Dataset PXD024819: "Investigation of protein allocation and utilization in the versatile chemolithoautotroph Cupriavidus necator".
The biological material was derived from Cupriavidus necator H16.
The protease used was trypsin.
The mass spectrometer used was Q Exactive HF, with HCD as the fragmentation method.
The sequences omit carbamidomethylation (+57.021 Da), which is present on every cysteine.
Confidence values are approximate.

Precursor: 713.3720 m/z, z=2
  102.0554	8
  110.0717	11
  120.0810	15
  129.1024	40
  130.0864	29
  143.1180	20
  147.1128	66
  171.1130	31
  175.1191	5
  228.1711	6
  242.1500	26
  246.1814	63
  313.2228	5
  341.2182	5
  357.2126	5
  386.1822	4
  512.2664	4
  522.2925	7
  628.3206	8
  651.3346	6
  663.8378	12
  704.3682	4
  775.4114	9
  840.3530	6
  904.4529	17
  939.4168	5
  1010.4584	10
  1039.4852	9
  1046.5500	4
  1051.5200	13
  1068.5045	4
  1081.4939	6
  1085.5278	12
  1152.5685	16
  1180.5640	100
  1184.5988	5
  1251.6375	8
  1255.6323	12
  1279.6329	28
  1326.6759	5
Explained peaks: imm. E at 102.06 | imm. F at 120.08 | y(1)-H2O at 129.10 | y(1)-NH3 at 130.09 | a(2) at 143.12 | y(1) at 147.11 | b(2) at 171.11 | y(2)-H2O at 228.17 | b(3) at 242.15 | y(2) at 246.18 | a(4) at 313.22 | b(4) at 341.22 | y(3)-H2O at 357.21 | y(4) at 522.29 | y(10)^2+ at 628.32 | y(5) at 651.33 | y(11)^2+ at 663.84 | parent-H2O^2+ at 704.37 | b(7) at 775.41 | b(8) at 904.45 | b(9) at 1051.52 | y(8)-NH3 at 1068.50 | y(8) at 1085.53 | a(10) at 1152.57 | b(10) at 1180.56 | y(9) at 1184.60 | a(11) at 1251.64 | y(10) at 1255.63 | b(11) at 1279.63 | y(11) at 1326.68
Best match: VAAVYRDEFEVK (prob. 0.99)
Modified residues: none
Chemical formula: C65H100N16O20
Monoisotopic mass: 1424.7300 Da
Intensity explained: 90%
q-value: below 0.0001
Order not shown by the fragments: Y5-D7